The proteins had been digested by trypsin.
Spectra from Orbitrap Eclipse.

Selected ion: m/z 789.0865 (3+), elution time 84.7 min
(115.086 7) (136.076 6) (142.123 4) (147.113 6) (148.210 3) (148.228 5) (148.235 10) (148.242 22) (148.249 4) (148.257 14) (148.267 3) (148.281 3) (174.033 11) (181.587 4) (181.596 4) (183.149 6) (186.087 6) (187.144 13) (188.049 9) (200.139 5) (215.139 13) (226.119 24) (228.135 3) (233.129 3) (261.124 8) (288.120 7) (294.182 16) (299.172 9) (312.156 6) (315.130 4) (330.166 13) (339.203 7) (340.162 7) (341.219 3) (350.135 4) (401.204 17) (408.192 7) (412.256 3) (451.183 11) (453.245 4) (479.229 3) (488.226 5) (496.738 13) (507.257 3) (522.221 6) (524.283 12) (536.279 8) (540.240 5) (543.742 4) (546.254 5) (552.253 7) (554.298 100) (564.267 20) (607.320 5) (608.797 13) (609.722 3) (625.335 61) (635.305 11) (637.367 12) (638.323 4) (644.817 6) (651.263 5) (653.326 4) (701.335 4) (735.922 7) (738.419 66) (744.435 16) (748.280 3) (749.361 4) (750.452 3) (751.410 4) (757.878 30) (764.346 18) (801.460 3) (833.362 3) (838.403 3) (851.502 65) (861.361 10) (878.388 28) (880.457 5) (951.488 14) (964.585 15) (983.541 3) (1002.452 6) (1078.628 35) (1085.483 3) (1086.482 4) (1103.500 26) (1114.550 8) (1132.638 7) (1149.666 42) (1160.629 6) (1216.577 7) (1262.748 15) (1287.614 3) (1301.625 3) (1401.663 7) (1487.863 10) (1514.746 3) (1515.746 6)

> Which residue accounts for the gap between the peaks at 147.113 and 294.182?
The peaks are 147.069 apart, matching phenylalanine (F) with residue mass 147.068.

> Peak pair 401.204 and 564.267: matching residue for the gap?
Peak-to-peak difference 163.063; matches tyrosine (Y), residue mass 163.063.

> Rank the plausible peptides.
- ITDAYAENPQIANLLLAPYFK: 0.99

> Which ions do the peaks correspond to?
136.076 immonium Y | 147.113 y1 | 186.087 int(AN) | 187.144 a2 | 200.139 int(NL-CO) | 215.139 b2 | 226.119 int(PQ) | 228.135 int(NL) | 233.129 int(PY-CO) | 261.124 int(PY) | 288.120 int(TDA) | 294.182 y2 | 299.172 int(IAN) | 312.156 b3-H2O | 315.130 int(AEN) | 330.166 b3 | 339.203 int(PQI) | 340.162 int(NPQ) | 341.219 int(NLL) | 350.135 int(DAY) | 401.204 b4 | 408.192 int(PYF) | 412.256 int(IANL) | 451.183 int(TDAY) | 453.245 int(NPQI) | 479.229 int(APYF) | 524.283 int(PQIAN) | 546.254 b5-H2O | 554.298 y4 | 564.267 b5 | 625.335 y5 | 635.305 b6 | 637.367 int(PQIANL) | 735.922 y13-NH3^2+ | 738.419 y6 | 744.435 y13^2+ | 764.346 b7 | 801.460 y14^2+ | 851.502 y7 | 861.361 b8-NH3 | 878.388 b8 | 964.585 y8 | 1078.628 y9 | 1085.483 b10-H2O | 1086.482 b10-NH3 | 1103.500 b10 | 1132.638 y10-NH3 | 1149.666 y10 | 1216.577 b11 | 1262.748 y11 | 1287.614 b12 | 1401.663 b13 | 1487.863 y13 | 1514.746 b14

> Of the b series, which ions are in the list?
b2, b3, b4, b5, b6, b7, b8, b10, b11, b12, b13 and b14.